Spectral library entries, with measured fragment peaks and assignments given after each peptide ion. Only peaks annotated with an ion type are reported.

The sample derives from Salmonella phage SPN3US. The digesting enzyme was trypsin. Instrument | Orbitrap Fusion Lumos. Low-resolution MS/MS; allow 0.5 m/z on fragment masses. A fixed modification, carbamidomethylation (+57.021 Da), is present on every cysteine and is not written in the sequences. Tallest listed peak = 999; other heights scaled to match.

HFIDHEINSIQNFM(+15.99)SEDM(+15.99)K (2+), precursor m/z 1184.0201
120.2 79 F immonium
129.1 108 y1-H2O
147.0 130 y1
257.2 450 a2
285.2 999 b2
294.2 822 y2
380.3 470 b3-H2O
381.4 120 b3-H2O M+1
398.2 311 b3
409.2 298 y3
410.3 85 y3 M+1
495.2 235 b4-H2O
496.4 100 b4-H2O M+1
513.3 681 b4
514.3 232 b4 M+1
520.2 109 y4-H2O
538.3 130 y4
607.3 82 y5-H2O
622.3 162 a5
625.3 263 y5
650.4 311 b5
651.3 124 b5 M+1
772.3 146 y6
773.3 89 y6 M+1
779.3 563 b6
892.6 334 b7
893.5 197 b7 M+1
1006.4 255 b8
1007.5 166 b8 M+1
1033.4 136 y8
1161.5 90 y9
1189.6 131 b10-NH3
1206.6 85 b10
Confidence: 99%

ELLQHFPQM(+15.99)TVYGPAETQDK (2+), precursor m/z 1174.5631
110.1 237 H immonium
129.1 101 y1-H2O
147.1 118 y1
243.1 381 b2
262.1 201 y2
390.0 302 y3
491.4 499 y4
593.3 741 a5
602.3 163 y5-H2O
603.3 330 b5-H2O or y5-NH3
620.4 245 y5
621.3 684 b5
740.4 398 a6
750.4 343 b6-H2O
768.4 913 b6
788.4 354 y7
791.0 134 y14^2
845.3 999 y8
846.3 210 y8 M+1
933.1 243 y16^2
975.6 163 b8-H2O
1008.5 303 y9
1165.7 188 precursor-H2O^2
1208.5 115 y11
1580.6 158 y14
Confidence: 99%

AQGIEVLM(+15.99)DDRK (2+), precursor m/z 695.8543
129.1 313 y1-H2O
147.1 291 y1
183.1 610 b2-NH3
200.1 910 b2
257.1 999 b3
303.2 459 y2
342.2 416 a4
370.2 204 b4
418.3 396 y3
499.3 145 b5
511.4 120 y8^2
533.3 192 y4
596.5 308 y10^2
598.3 118 b6
680.4 292 y5
687.2 560 precursor-H2O^2
711.4 134 b7
793.4 587 y6
892.4 389 y7
893.4 126 y7 M+1
1021.5 721 y8
1022.5 143 y8 M+1
1191.6 499 y10
Confidence: 99%